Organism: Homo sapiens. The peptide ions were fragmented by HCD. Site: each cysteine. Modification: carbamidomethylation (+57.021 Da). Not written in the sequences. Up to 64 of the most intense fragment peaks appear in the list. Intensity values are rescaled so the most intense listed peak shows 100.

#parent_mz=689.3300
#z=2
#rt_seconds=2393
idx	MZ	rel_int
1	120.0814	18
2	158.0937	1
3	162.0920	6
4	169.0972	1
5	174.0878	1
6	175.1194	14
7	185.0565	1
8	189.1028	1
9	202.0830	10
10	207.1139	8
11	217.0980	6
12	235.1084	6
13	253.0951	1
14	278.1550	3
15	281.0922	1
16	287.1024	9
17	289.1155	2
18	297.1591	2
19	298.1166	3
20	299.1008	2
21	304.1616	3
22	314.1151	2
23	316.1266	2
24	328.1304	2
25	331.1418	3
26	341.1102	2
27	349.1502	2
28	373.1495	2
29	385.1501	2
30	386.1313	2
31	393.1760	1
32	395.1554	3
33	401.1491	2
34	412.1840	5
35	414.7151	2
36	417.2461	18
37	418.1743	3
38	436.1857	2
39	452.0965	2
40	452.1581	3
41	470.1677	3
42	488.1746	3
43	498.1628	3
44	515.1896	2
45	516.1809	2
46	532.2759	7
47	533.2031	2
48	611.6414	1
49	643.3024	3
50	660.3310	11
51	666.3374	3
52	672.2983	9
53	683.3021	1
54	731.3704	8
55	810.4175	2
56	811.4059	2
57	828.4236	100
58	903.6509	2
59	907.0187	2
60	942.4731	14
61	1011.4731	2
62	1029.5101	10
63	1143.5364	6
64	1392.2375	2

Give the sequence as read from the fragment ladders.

Converting the precursor at m/z 689.3300 (2+) to neutral mass gives 1376.645 Da.

y series, C-terminal residue first, counted from water plus a proton (19.018):
y1 175.1194: +156.1016 = R
y2 304.1616: +129.0422 = E
y3 417.2461: +113.0845 = L/I
y4 532.2759: +115.0298 = D
y5 660.3310: +128.0551 = Q
y6 731.3704: +71.0394 = A
y7 828.4236: +97.0532 = P
y8 942.4731: +114.0495 = N
y9 1029.5101: +87.0370 = S
y10 1143.5364: +114.0263 = N
Last y -> MH+ (whole peptide): 234.12 = a gap that fits A + Y, or F + S, or H + P (order open)

With a proton (1.007) as the starting point, the b ladder from the N-terminus reads:
b2 235.1084: +234.1011 = a gap that fits A + Y, or F + S, or H + P (order open)
b3 349.1502: +114.0418 = N
b4 436.1857: +87.0355 = S

These steps get as far as <gap 234.1011>NSNPAQDLER, leaving the gaps open. L is written for L/I.

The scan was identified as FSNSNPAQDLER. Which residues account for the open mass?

234.1011 Da is FS, whose residues add up to 234.100.
Peptide mass: 1376.632 Da (calculated).

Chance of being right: 0.90
Peak annotations: 828.42 [y(7)] | 417.25 [y(3)] | 120.08 [imm. F] | 942.47 [y(8)] | 175.12 [y(1)] | 660.33 [y(5)] | 202.08 [internal SN] | 1029.51 [y(9)] | 731.37 [y(6)] | 207.11 [a(2)] | 532.28 [y(4)] | 1143.54 [y(10)] | 217.10 [b(2)-H2O] | 235.11 [b(2)] | 412.18 [internal PAQD] | 304.16 [y(2)] | 643.30 [y(5)-NH3] | 418.17 [b(4)-H2O] | 298.12 [internal NSN-H2O] | 331.14 [b(3)-H2O] | 349.15 [b(3)] | 533.20 [b(5)-NH3] | 436.19 [b(4)] | 316.13 [internal NSN] | 810.42 [y(7)-H2O] | 811.41 [y(7)-NH3] | 289.12 [internal SNS] | 1011.47 [y(9)-H2O] | 297.16 [internal PAQ] | 414.72 [y(7) 2+] | 169.10 [internal PA] | 174.09 [internal SN-CO] | 158.09 [y(1)-NH3]